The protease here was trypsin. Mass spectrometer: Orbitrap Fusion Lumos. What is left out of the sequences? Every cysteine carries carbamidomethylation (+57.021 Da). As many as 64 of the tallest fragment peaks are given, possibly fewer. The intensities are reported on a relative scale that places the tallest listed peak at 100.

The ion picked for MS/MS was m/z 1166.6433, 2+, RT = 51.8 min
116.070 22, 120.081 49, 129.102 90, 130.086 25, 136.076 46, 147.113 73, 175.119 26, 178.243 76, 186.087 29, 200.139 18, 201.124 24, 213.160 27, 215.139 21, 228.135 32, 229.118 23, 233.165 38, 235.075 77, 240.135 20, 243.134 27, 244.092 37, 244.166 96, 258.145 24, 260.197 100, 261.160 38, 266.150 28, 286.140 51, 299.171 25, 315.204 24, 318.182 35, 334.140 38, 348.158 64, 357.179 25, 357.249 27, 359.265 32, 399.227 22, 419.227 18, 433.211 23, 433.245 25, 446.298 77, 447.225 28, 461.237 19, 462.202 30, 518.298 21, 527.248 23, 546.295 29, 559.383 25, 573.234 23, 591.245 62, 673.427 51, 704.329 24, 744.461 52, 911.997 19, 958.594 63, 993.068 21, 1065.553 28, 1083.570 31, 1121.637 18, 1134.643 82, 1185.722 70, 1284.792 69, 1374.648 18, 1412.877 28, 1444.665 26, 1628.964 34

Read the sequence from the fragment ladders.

Precursor at m/z 1166.6433 and 2+, hence neutral mass 2331.272 Da.

y fragments, read from the C-terminus, starting with one water and one proton (19.018):
y1 147.113: +128.095 = K
y2 260.197: +113.084 = L/I
y3 359.265: +99.068 = V
y4 446.298: +87.033 = S
y5 559.383: +113.085 = L/I
y6 673.427: +114.044 = N
y7 744.461: +71.034 = A
y9 958.594: +214.133 = a gap (could be L/I + T, in either order)
y11 1185.722: +227.128 = a gap (could be A + R, or L/I + N, or Q + V, in either order)
y12 1284.792: +99.070 = V
y13 1412.877: +128.085 = K
y15 1628.964: +216.087 = a gap (could be D + T, or E + S, in either order)
Last y ion to whole peptide (MH+): 703.32 = a gap of unknown composition

b ions: N-terminus first, starting mass one proton (1.007):
b2 235.075: +234.068 = a gap (could be M(+15.99) + S, in either order)
b3 348.158: +113.083 = L/I
b4 462.202: +114.044 = N
b5 591.245: +129.043 = E
b6 704.329: +113.084 = L/I

Combined: <gap 234.068>LNEL<gap 216.087>KV<gap 227.128><gap 214.133>ANLSVLK. These steps give only the mass of each gap. Read L as L or I.

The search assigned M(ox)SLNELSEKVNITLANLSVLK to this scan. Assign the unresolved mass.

234.068 Da is M(ox)S, whose residues add up to 234.067.
216.087 Da is SE, whose residues add up to 216.075.
227.128 Da is NI, whose residues add up to 227.127.
214.133 Da is TL, whose residues add up to 214.132.
The peptide's calculated mass is 2331.272 Da.

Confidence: 99%
Identified fragments: 260.20 y2, 129.10 y1-H2O, 1134.64 prec-CH4SO++, 446.30 y4, 235.08 b2, 147.11 y1, 1185.72 y11, 1284.79 y12, 348.16 b3, 958.59 y9, 591.25 b5, 744.46 y7, 673.43 y6, 244.09 internal-NE, 1628.96 y15, 228.14 internal-LN, 359.27 y3, 1083.57 b10-CH4SO, 462.20 b4, 186.09 internal-AN, 1412.88 y13, 213.16 internal-VL, 243.13 internal-EL, 299.17 internal-LAN, 357.18 internal-LNE, 559.38 y5, 130.09 y1-NH3, 258.15 internal-EK, 704.33 b6, 201.12 internal-SL, 573.23 b5-H2O, 527.25 b5-CH4SO, 993.07 y18++, 215.14 internal-IT, 240.14 internal-EK-H2O, 200.14 internal-LN-CO